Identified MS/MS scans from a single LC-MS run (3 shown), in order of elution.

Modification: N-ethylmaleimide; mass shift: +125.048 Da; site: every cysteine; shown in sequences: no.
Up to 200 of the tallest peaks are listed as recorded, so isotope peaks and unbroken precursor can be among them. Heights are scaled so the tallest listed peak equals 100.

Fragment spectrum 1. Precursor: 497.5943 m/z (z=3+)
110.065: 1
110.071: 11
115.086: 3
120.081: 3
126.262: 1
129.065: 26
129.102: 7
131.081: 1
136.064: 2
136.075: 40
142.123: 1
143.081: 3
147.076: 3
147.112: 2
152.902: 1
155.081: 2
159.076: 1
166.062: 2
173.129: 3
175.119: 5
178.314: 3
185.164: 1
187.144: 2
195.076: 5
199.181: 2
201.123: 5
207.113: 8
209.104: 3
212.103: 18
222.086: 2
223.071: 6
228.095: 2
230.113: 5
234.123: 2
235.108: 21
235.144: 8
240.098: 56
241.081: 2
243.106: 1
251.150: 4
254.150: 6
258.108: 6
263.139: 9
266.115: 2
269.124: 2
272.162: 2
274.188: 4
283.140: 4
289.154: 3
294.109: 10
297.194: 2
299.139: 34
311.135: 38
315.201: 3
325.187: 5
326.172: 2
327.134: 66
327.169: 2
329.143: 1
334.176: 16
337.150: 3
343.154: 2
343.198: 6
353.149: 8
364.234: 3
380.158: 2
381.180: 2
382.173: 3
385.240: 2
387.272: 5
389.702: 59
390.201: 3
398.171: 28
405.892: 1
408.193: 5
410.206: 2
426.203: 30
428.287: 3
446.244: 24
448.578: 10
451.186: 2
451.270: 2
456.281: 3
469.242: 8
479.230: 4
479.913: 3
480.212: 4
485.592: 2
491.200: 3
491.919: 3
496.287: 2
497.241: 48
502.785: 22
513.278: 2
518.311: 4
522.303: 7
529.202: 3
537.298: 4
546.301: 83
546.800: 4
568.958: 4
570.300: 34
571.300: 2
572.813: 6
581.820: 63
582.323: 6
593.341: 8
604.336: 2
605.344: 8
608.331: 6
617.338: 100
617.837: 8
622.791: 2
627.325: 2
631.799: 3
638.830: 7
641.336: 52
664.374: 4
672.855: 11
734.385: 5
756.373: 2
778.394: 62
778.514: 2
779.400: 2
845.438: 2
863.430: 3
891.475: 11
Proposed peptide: EQAASLIHAGAD[-18.0106]GLR
Probability: 85%
Could also be: other (prob. 15%)
Cleavages seen: 10 of 14
Stretches of unproven order: E1-Q2, A11-L14
Peak annotations:
617.338,y13 2+
546.301,y11 2+
581.820,y12 2+
778.394,y8
389.702,y8 2+
240.098,b2-H2O
641.336,y7
311.135,b3-H2O
570.300,y6
129.065,int AG
446.244,y9 2+
502.785,y10 2+
110.071,imm. H
891.475,y9
672.855,y14-NH3 2+
617.837,y13 2+ 13C
608.331,y13-H2O 2+
572.813,y12-H2O 2+
343.198,int AASL
258.108,b2
254.150,int ASL-H2O
582.323,y12 2+ 13C
201.123,int SL
175.119,y1
230.113,a2
537.298,y11-H2O 2+
251.150,int IH
546.800,y11 2+ 13C
382.173,b4-H2O
173.129,int SL-CO
364.234,int LIH
209.104,int HA
491.919,precursor-NH3 3+
115.086,int AA-CO
143.081,int AA
390.201,y8 2+ 13C
241.081,b2-NH3
779.400,y8 13C
272.162,int ASL
513.278,y5
571.300,y6 13C
159.076,int AS
329.143,b3
131.081,int AS-CO

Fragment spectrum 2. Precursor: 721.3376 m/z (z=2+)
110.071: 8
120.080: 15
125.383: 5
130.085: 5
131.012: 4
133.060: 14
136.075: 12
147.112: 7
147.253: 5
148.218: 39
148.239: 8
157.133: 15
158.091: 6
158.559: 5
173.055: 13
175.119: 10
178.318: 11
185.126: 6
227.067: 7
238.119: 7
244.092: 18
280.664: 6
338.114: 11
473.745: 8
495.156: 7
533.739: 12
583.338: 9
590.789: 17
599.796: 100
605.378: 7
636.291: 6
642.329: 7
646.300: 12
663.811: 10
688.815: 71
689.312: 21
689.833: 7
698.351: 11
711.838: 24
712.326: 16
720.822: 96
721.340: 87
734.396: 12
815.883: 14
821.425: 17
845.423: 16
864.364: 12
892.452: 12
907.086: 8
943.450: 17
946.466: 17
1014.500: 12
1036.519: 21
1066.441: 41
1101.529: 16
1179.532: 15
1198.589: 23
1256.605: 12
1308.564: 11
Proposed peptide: DGAPSADSVHGFGPK
Probability: 99%
Cleavages seen: 8 of 14
Stretches of unproven order: D7-V9, H10-P14
Peak annotations:
599.796,y12 2+
721.340,precursor 2+
1198.589,y12
244.092,b3
943.450,y9
590.789,y12-H2O 2+
1101.529,y11
712.326,precursor-H2O 2+
120.080,imm. F
173.055,b2
1014.500,y10
663.811,y14 2+
110.071,imm. H
642.329,y6
147.112,y1
130.085,y1-NH3

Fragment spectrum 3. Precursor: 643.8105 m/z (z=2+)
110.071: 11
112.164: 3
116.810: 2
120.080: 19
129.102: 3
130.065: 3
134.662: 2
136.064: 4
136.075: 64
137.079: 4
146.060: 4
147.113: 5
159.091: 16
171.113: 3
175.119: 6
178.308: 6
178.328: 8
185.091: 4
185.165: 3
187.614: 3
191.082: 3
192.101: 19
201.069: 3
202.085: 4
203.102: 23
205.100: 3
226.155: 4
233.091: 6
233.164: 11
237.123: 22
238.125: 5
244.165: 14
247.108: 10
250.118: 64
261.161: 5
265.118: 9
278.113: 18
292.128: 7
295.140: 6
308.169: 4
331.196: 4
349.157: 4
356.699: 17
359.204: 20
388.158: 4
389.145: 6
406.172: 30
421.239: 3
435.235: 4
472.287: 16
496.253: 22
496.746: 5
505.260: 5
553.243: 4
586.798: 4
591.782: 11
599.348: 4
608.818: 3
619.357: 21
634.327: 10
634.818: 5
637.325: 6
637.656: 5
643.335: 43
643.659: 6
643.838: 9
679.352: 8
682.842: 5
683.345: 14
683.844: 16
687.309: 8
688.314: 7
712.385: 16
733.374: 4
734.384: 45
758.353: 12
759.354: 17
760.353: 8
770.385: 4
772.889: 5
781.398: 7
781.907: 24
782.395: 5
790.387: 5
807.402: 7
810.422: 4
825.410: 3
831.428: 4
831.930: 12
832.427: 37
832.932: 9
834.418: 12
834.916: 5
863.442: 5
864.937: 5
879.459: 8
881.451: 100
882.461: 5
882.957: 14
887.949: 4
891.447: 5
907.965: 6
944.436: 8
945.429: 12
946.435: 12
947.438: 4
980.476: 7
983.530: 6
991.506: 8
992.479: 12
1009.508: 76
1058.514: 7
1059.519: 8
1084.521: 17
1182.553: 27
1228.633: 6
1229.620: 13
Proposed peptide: NYQFDFLRPS
Probability: 99%
Cleavages seen: 8 of 9
Stretches of unproven order: P9-S10
Peak annotations:
881.451,y7
1009.508,y8
250.118,a2
136.075,imm. Y
734.384,y6
406.172,b3
203.102,y2
496.253,y8-H2O 2+
619.357,y5
359.204,y3
120.080,imm. F
278.113,b2
1084.521,b8
472.287,y4
992.479,y8-NH3
233.164,int FL-CO
991.506,y8-H2O
292.128,int YQ
389.145,b3-NH3
882.461,y7 13C
863.442,y7-H2O
496.746,y8-NH3 2+
261.161,int FL
505.260,y8 2+
185.091,y2-H2O
586.798,y9 2+
388.158,b3-H2O
137.079,imm. Y 13C
553.243,b4

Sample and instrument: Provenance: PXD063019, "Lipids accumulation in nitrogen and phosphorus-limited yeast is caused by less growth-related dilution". The study's record names Yarrowia lipolytica and Rhodotorula toruloides. Recorded for this sample: strain: IFO0880; material: cells; method: label-free data-dependent acquisition, Orbitrap Fusion Lumos. Digest: trypsin. Fragmentation was carried out by HCD.